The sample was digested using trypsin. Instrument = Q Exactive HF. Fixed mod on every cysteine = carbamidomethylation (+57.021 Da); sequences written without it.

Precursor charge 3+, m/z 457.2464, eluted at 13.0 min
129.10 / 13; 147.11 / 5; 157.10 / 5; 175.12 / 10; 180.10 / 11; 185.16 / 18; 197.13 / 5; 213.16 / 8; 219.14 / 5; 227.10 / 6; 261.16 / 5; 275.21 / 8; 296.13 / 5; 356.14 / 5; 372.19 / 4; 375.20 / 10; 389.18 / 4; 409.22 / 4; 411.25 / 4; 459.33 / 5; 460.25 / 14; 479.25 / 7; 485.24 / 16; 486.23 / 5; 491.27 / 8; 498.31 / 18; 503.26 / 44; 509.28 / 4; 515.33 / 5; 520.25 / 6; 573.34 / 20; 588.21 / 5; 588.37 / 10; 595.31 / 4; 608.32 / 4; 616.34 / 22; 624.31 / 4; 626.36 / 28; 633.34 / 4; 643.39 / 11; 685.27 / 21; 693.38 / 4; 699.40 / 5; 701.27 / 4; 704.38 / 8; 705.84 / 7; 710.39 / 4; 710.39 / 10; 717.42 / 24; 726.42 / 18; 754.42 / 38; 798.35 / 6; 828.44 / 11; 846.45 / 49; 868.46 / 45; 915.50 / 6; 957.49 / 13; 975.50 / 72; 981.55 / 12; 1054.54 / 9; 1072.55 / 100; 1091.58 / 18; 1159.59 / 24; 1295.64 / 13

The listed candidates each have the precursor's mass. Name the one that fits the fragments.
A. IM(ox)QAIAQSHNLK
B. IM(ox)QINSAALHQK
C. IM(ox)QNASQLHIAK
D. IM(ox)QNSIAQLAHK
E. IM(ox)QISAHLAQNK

E: IM(ox)QISAHLAQNK. Matched b and y ions per candidate: 4 for A, 6 for B, 5 for C, 4 for D and 8 for E.

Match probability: 99%
What each peak is:
* 129.10 = y1-H2O
* 147.11 = y1
* 197.13 = b2-CH4SO
* 261.16 = y2
* 372.19 = y3-NH3
* 389.18 = b3
* 460.25 = y4
* 485.24 = b4-NH3
* 573.34 = y5
* 693.38 = y6-NH3
* 710.39 = y6
* 868.46 = y8
* 981.55 = y9
Probably co-isolated: LRVEQQIQAER (3+), giving y1 175.12, y3 375.20, b4 498.31, y4 503.26, y5 616.34, b5 626.36, b6 754.42